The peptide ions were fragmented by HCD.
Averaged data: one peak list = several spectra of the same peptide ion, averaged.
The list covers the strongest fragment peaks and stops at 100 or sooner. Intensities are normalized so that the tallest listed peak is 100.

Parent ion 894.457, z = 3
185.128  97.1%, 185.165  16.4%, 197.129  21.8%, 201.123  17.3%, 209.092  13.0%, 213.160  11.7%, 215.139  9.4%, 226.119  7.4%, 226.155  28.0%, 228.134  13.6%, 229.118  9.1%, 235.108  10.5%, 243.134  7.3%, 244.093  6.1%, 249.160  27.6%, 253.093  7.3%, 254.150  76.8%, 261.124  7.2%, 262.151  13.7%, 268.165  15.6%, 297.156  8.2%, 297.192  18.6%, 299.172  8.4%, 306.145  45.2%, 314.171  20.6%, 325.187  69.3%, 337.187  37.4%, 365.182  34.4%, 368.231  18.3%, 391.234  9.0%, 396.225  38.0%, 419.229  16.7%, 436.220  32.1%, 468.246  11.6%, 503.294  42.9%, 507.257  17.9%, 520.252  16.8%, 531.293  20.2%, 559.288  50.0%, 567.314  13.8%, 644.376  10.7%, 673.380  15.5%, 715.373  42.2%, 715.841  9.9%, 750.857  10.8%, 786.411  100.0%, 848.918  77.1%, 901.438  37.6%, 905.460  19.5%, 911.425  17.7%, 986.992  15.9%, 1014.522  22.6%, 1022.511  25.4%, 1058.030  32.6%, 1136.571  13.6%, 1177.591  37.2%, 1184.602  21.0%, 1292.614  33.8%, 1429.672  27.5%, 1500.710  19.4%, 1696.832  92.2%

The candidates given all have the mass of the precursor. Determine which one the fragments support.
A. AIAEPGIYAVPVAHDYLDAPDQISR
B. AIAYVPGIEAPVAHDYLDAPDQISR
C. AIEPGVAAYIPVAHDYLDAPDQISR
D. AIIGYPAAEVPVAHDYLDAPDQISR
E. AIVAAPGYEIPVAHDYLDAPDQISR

AIEPGVAAYIPVAHDYLDAPDQISR, option C. Match counts for b and y ions: 14 for A, 15 for B, 22 for C, 14 for D and 15 for E.

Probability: 0.99
Assignments: 185.128 b2, 197.129 int. PV, 201.123 int. IS, 215.139 int. IE-28, 228.134 int. GVA, 229.118 int. LD, 235.108 int. AY, 243.134 int. IE, 244.093 int. DQ, 253.093 int. HD, 254.150 int. PGV, 262.151 y2, 268.165 int. PVA, 299.172 int. GVAA, 306.145 int. AAY, 314.171 b3, 325.187 int. PGVA, 396.225 int. PGVAA, 419.229 int. AAYI, 468.246 b5, 503.294 y4, 520.252 int. PVAHD, 559.288 int. PGVAAY, 567.314 b6, 715.373 y6, 750.857 y13^2, 786.411 y7, 848.918 y15^2, 901.438 y8, 905.460 y16^2, 986.992 y17^2, 1014.522 y9, 1022.511 y18^2, 1058.030 y19^2, 1177.591 y10, 1184.602 y22^2, 1292.614 y11, 1429.672 y12, 1500.710 y13, 1696.832 y15